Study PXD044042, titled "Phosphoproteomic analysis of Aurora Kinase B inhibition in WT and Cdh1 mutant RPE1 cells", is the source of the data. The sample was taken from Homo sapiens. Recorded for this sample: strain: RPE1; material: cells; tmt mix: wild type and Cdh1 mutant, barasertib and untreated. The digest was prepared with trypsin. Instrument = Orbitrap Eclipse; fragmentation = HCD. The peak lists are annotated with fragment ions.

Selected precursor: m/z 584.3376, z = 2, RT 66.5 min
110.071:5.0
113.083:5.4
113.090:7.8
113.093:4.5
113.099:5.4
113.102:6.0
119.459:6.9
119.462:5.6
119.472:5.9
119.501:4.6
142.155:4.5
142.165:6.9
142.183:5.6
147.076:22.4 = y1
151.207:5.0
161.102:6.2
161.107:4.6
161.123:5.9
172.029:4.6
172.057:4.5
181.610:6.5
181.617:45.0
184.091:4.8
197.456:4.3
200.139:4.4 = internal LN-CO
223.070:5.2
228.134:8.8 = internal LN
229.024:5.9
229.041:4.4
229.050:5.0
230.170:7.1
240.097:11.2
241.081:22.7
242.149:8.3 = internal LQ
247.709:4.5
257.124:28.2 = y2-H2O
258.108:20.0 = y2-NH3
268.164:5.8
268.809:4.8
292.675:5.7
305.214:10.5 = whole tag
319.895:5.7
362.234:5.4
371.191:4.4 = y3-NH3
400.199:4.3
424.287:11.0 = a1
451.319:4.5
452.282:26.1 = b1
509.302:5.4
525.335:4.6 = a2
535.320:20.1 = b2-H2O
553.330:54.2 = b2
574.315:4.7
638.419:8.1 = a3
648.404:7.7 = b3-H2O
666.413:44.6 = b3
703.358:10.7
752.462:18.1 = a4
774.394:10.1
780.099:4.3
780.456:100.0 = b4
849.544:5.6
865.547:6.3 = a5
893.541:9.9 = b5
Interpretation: (+304.21)-FTLNLQQ
Estimated confidence: confident, 99%
Calculated mass: 1166.6620 Da
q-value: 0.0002
Species: Homo sapiens
Residues the ladder does not order: none